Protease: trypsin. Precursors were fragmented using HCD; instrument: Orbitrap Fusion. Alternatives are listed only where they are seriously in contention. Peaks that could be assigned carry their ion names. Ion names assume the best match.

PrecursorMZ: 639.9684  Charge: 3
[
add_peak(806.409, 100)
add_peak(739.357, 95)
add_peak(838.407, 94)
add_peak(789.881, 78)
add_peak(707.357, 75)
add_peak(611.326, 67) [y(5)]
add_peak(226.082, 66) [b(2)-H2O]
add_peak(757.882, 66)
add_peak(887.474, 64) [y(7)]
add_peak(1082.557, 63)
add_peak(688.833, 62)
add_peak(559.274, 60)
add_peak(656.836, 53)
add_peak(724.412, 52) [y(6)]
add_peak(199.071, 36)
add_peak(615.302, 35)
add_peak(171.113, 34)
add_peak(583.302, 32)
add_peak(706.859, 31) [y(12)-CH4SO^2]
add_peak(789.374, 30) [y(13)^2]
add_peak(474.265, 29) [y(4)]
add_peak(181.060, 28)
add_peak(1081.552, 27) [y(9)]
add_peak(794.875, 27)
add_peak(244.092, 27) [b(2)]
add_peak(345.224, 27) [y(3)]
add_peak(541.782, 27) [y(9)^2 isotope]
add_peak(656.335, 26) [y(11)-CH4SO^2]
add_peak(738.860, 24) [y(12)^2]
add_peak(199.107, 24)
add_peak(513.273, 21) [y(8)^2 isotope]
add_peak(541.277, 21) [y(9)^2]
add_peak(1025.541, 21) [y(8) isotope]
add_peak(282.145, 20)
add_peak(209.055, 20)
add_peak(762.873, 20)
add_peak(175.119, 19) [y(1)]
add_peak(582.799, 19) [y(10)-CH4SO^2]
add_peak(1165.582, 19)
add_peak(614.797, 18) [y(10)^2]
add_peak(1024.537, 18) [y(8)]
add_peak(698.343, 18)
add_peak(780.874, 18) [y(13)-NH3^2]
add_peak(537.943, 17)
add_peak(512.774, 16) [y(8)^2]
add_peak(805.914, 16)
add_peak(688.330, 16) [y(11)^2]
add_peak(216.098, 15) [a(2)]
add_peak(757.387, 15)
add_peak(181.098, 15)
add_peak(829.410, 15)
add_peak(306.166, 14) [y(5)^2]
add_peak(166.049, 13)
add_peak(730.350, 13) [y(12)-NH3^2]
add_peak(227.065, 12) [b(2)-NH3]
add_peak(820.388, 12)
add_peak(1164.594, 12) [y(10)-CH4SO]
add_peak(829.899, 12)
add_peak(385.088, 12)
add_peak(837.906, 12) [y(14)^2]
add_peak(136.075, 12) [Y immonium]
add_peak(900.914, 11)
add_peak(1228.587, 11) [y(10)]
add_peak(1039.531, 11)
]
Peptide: ENPTTFM[Oxidation]GHYLHEVAR
Confidence in the match: 99%
Monoisotopic mass: 1916.8839 Da
Explained intensity: 39%
Backbone bonds with an ion: 13 of 15
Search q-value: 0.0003
Neutral mass: 1916.883 Da